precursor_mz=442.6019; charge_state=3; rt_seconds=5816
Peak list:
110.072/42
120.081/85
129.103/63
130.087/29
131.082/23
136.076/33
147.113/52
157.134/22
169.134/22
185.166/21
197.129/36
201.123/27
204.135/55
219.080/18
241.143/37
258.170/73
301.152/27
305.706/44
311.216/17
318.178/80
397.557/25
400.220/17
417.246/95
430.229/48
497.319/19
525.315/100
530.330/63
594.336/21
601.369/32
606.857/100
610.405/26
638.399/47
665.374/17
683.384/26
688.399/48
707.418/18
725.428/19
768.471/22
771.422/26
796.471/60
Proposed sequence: IPRSALSAIVNGK
Probability correct: 99%
Lower-ranked matches: none in contention
Molecular formula: C58H104N18O17; Calculated monoisotopic mass: 1324.7827 Da; Share of listed intensity explained: 61%; Backbone bonds with an ion: 9 of 12; Protein's organism: Homo sapiens; Precursor neutral mass: 1324.784 Da
Peak annotations: y(1) = 147.113; y(2) = 204.135; y(3) = 318.178; y(4) = 417.246; y(5) = 530.330; y(6) = 601.369; y(7) = 688.399; y(12)++ = 606.857; b(5) = 525.315; b(6) = 638.399; b(7) = 725.428; b(8) = 796.471; y(1)-H2O = 129.103; y(1)-NH3 = 130.087; y(3)-NH3 = 301.152; y(4)-NH3 = 400.220; b(7)-H2O = 707.418; a(5) = 497.319; a(6) = 610.405; a(8) = 768.471; internal-LS = 201.123

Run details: Organism: Homo sapiens. Digestion enzyme: trypsin. Fragmentation technique: HCD.